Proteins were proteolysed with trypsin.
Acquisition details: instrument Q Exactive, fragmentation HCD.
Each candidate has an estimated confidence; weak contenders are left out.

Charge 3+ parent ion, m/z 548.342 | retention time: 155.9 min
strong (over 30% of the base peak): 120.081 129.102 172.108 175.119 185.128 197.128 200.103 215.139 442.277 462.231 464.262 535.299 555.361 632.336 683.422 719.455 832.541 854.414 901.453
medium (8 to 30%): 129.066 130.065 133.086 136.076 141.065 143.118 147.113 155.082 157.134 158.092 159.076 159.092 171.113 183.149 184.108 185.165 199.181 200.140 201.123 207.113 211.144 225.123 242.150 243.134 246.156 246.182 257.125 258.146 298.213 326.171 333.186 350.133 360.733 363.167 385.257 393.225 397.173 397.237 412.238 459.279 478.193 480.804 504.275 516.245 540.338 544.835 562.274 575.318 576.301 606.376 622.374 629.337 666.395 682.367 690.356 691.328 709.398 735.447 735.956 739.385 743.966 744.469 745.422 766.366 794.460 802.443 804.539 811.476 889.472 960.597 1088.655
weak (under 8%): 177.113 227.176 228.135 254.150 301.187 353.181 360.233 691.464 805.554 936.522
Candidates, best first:
1. (cam)-VPRPVLLQQIGPLR, probability 75%
Measured neutral mass: 1642.004 Da
Matched peaks: [(175.119, "y1 +R"), (385.257, "y3 +PL"), (442.277, "y4 +G"), (555.361, "y5 +I"), (683.422, "y6 +Q"), (811.476, "y7 +Q"), (743.966, "y13^2"), (254.150, "b2 +(cam)-VP"), (606.376, "b5 +RPV"), (719.455, "b6 +L"), (360.233, "b6^2"), (832.541, "b7 +L"), (960.597, "b8 +Q"), (480.804, "b8^2"), (1088.655, "b9 +Q"), (544.835, "b9^2"), (158.092, "y1-NH3"), (666.395, "y6-NH3"), (794.460, "y7-NH3"), (735.447, "y13-NH3^2"), (393.225, "b3-NH3"), (129.102, "a1"), (691.464, "a6"), (744.469, "y13^2 13C")]